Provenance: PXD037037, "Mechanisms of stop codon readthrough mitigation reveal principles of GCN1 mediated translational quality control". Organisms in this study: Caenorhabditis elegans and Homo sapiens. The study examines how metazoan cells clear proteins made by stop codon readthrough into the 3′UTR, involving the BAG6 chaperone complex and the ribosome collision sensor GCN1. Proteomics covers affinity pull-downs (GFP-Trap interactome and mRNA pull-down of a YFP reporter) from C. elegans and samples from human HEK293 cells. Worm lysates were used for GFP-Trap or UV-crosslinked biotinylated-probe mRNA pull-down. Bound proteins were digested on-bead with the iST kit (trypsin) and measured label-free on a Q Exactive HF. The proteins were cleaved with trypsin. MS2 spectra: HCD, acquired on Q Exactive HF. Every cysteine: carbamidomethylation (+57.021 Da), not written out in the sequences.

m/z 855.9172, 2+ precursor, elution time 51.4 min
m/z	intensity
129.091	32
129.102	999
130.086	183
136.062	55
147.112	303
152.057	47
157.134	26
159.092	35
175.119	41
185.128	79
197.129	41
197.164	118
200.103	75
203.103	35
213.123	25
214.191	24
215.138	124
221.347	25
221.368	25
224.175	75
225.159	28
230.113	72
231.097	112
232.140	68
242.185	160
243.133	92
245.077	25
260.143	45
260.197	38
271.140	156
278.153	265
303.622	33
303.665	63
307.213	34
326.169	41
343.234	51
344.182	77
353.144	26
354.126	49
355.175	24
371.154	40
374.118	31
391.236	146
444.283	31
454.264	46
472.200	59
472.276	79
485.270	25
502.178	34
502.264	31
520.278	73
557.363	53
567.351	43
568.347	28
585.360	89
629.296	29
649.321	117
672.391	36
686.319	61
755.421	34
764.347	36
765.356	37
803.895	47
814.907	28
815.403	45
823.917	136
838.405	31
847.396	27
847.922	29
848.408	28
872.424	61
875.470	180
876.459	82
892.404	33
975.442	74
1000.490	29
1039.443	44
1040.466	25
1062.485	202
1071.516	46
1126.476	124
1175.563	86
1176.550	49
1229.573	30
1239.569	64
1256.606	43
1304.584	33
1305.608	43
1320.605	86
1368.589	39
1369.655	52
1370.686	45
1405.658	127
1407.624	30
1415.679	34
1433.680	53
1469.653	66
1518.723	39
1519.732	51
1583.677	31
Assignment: KLTELSM(+15.99)QDEELMK
Chance of being right: 99%
Modified residues: oxidation on M7
Chemical formula: C71H123N17O27S2
Theoretical neutral mass: 1709.8216 Da
Share of listed intensity explained: 56%
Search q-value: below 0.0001
Taxon: Homo sapiens
Residues the ladder does not order: K1-L2
Fragment annotation: 129.102 = y1-H2O, 130.086 = y1-NH3, 147.112 = y1, 214.191 = a2, 224.175 = b2-H2O, 225.159 = b2-NH3, 242.185 = b2, 260.143 = y2-H2O, 278.153 = y2, 326.169 = int. LTE-H2O, 343.234 = b3, 344.182 = int. LTE, 374.118 = int. DEE, 391.236 = y3, 444.283 = a4, 454.264 = b4-H2O, 472.276 = b4, 502.178 = int. QDEE, 502.264 = y4-H2O, 520.278 = y4, 557.363 = a5, 567.351 = b5-H2O, 585.360 = b5, 649.321 = y5, 672.391 = b6, 764.347 = y6, 823.917 = precursor-CH4SO++, 847.396 = precursor-NH3++, 892.404 = y7, 975.442 = y8-CH4SO, 1039.443 = y8, 1126.476 = y9, 1175.563 = y10-CH4SO, 1239.569 = y10, 1320.605 = b11, 1368.589 = y11, 1415.679 = b12-H2O, 1433.680 = b12, 1469.653 = y12, 1518.723 = y13-CH4SO, 1519.732 = y13-CH4SO 13C